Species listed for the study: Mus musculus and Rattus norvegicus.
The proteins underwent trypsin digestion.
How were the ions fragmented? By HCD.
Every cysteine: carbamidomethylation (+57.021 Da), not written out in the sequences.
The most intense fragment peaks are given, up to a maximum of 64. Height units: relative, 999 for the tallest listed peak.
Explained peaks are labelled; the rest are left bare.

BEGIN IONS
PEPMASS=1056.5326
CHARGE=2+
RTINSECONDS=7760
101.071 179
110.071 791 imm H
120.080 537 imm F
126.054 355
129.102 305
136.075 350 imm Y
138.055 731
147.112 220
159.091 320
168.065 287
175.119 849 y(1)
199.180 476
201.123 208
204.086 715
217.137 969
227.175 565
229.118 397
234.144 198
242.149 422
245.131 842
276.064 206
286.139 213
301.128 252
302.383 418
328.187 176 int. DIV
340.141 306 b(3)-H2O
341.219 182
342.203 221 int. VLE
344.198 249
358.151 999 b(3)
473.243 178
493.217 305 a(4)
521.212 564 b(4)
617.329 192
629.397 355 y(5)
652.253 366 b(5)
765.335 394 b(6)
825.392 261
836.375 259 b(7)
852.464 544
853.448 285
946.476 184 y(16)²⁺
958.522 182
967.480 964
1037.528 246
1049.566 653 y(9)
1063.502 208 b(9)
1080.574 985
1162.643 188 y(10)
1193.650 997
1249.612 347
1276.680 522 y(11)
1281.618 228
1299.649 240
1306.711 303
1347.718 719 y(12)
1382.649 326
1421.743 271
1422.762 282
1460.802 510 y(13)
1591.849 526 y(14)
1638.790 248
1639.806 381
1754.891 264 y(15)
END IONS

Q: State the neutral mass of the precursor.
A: 2111.051 Da = 2 × (m/z − 1.00728).

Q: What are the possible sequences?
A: GYHYMLANLGFTDIVLER 0.99

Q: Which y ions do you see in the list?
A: y1, y5, y9, y10, y11, y12, y13, y14, y15 and y16.

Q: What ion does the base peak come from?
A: mz=358.151; ion=b(3); description=the first 3 residues (GYH), charge 1+

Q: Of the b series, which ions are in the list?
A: b3, b4, b5, b6, b7 and b9.

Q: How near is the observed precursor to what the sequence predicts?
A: Error -0.2 ppm vs. calculated m/z 1056.5328.